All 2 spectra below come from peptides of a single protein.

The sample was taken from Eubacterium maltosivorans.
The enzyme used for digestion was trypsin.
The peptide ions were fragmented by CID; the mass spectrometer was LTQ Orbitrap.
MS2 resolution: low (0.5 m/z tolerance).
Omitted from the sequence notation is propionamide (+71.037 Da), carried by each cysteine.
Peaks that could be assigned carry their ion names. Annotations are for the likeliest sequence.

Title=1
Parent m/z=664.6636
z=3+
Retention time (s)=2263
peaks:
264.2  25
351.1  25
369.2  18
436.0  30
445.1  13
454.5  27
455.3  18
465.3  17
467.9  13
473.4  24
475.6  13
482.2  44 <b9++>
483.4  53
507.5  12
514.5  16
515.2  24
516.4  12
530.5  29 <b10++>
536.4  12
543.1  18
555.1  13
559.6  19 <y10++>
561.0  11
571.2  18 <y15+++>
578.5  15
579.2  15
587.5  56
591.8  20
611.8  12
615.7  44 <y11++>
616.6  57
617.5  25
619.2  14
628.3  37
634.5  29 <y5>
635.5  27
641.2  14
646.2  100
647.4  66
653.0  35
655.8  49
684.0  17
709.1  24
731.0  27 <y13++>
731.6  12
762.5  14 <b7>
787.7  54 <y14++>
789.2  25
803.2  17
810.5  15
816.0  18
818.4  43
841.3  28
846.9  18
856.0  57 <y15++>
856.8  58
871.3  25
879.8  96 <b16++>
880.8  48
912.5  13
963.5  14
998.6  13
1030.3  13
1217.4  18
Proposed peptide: SGHHIDDLSPSIVRDESK, 0.99

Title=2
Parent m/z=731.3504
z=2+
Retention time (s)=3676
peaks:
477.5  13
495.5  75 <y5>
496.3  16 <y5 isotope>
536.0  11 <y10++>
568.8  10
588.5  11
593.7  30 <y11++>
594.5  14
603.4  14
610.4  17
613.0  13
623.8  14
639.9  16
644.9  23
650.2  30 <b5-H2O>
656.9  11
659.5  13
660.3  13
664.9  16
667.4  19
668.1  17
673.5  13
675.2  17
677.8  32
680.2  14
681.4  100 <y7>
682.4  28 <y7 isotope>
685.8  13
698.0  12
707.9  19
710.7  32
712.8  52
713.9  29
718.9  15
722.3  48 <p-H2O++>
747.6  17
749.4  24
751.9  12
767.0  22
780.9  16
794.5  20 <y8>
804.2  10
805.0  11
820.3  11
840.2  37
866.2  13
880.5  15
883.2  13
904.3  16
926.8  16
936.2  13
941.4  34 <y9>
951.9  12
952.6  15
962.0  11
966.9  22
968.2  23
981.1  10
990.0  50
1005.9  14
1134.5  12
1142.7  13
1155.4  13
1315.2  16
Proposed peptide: IYDEFLGEPGGHK, 0.99

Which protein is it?
Ferredoxin (CPZ25_017175, A0A4V1GME3).

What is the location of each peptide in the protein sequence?
SGHHIDDLSPSIVRDESK (132-149), IYDEFLGEPGGHK (556-568).

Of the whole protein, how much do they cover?
31/583 residues (5%).